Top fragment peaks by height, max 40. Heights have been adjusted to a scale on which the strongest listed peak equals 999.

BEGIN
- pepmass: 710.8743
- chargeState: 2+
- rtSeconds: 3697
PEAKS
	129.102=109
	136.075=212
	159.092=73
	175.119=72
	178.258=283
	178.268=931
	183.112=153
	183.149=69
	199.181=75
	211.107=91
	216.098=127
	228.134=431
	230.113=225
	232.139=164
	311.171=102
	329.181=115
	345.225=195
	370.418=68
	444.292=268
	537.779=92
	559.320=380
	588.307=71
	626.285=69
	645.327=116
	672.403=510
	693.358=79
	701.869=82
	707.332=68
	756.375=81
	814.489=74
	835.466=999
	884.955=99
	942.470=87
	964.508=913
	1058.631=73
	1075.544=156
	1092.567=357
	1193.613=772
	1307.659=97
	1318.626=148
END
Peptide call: INTQEYLDVLGR
Confidence: almost certain
PTMs: none
Formula: C62H101N17O21
Calculated monoisotopic mass: 1419.7358 Da
Mass error: -1.2 ppm
Bonds covered: 11 of 11
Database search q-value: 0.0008
Ion assignments:
y1 +R	175.119
y2 +G	232.139
y3 +L	345.225
y4 +V	444.292
y5 +D	559.320
y6 +L	672.403
y7 +Y	835.466
y8 +E	964.508
y9 +Q	1092.567
y10 +T	1193.613
y11 +N	1307.659
b2 +IN	228.134
b3 +T	329.181
y9-NH3	1075.544
y9-H2O++	537.779
y10-H2O++	588.307
y11-H2O++	645.327
b2-NH3	211.107
b3-H2O	311.171
p-H2O++	701.869
int NT	216.098
int TQ	230.113
immonium Y	136.075

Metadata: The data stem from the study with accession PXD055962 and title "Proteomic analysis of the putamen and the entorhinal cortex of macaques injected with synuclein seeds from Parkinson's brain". Proteins were subjected to digestion with trypsin. The instrument in this experiment was Orbitrap Fusion Lumos; ions were fragmented by HCD.